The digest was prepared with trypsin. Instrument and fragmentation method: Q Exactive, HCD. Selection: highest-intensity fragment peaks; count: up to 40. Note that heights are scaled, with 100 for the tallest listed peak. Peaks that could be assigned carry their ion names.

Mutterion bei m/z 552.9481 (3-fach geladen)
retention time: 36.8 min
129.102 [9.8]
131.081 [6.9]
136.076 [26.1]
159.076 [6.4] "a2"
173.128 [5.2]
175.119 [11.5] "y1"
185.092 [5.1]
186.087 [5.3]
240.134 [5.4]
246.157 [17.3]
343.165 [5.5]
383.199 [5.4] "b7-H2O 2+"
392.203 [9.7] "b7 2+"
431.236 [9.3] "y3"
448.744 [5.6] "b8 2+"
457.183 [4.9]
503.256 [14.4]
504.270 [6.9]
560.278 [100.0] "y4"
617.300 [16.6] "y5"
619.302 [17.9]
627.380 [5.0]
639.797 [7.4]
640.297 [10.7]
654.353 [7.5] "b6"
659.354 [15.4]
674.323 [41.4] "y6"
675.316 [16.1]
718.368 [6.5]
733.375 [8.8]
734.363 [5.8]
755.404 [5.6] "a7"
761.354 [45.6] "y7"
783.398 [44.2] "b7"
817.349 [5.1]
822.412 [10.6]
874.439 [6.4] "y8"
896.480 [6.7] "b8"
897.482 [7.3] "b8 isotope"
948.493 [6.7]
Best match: ADRLPTELSGGEQQR (99%)
Mods: none
Monoisotopic mass: 1655.8227 Da
Precursor error: -0.1 ppm
Share of listed intensity explained: 59%
Bond coverage: 8 of 14
Neutral mass: 1655.822 Da